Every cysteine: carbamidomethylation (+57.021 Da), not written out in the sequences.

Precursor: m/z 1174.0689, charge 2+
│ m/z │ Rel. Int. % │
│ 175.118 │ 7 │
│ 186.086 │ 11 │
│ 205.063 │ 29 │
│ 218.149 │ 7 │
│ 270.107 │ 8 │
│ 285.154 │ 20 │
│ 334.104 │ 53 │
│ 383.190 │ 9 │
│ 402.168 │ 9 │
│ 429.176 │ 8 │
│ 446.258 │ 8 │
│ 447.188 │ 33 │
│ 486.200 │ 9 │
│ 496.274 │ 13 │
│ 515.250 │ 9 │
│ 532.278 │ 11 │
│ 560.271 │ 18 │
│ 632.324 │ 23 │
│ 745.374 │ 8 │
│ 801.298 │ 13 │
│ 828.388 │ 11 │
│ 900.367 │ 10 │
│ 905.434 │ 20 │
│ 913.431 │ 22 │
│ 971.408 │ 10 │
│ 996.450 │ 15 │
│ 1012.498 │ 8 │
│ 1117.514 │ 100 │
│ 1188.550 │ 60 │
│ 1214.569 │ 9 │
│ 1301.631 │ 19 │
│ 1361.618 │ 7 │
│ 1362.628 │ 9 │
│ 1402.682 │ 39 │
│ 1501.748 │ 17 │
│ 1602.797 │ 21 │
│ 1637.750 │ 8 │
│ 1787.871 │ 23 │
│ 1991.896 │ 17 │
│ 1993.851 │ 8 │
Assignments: 218.15 is y2 +AK; 446.26 is y4 +EV; 632.32 is y6 +GE; 905.43 is y8 +CI; 1117.51 is y10 +PD; 1188.55 is y11 +A; 1301.63 is y12 +L; 1402.68 is y13 +T; 1501.75 is y14 +V; 1602.80 is y15 +T; 1787.87 is y17 +GQ; 205.06 is b2 +M(+15.99)G; 334.10 is b3 +E; 447.19 is b4 +L; 560.27 is b5 +L; 270.11 is b3-CH4SO; 383.19 is b4-CH4SO; 429.18 is b4-H2O; 496.27 is b5-CH4SO; 828.39 is b8-H2O; 532.28 is a5; 186.09 is internal GQ; 486.20 is internal PDCI
Candidate sequences:
* M(+15.99)GELLGQTVTLAPDCIGEEVAK (90%)
PTMs: oxidation on M1
Elemental formula: C99H167N25O36S2
Monoisotopic mass: 2346.1447 Da
Mass error: -9.1 ppm
Bond coverage: 14 of 21
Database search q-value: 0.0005
Species: Phaeodactylum tricornutum
Neutral mass: 2346.123 Da

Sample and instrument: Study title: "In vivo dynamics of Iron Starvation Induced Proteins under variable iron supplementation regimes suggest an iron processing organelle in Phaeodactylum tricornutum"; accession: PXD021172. The sample was prepared from Phaeodactylum tricornutum. Conditions of this sample: material: cells. Enzyme: trypsin. Spectra were acquired on Q Exactive Plus.